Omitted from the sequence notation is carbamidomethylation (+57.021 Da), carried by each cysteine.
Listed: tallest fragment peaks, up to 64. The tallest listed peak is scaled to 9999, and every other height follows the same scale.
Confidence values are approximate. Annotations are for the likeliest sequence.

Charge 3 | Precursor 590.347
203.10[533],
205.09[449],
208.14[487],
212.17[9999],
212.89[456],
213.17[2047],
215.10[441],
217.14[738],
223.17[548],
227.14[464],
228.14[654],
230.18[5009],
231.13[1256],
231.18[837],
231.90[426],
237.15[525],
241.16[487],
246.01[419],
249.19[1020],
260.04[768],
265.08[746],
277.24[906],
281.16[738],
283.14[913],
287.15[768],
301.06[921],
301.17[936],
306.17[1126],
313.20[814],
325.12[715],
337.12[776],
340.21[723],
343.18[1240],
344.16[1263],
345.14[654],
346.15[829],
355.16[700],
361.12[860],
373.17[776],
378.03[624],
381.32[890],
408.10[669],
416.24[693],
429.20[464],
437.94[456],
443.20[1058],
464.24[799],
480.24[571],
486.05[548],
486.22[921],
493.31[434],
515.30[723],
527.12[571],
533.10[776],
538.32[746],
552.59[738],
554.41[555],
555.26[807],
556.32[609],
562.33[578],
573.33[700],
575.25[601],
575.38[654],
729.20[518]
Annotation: 493.31: y8^2, 228.14: b2, 556.32: b5, 343.18: b6^2
Proposed sequence: INEAKEVLERSVLLR
Confidence: high
Modifications: none | Formula: C77H137N23O24 | Theoretical neutral mass: 1768.0207 Da | Species: Saccharomyces cerevisiae | Order not shown by the fragments: I1-N2, E3-K5, L8-R15

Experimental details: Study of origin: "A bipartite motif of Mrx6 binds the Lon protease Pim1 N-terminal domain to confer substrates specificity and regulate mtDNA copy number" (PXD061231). Organism: Saccharomyces cerevisiae. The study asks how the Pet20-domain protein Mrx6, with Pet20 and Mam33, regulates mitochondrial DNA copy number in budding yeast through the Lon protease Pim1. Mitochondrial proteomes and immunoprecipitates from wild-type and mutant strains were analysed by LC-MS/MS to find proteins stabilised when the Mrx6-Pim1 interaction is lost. Proteolytic enzyme: trypsin. Spectra from impact II. The peak lists were processed by MaxQuant, which moves fragments of known charge to their 1+ m/z.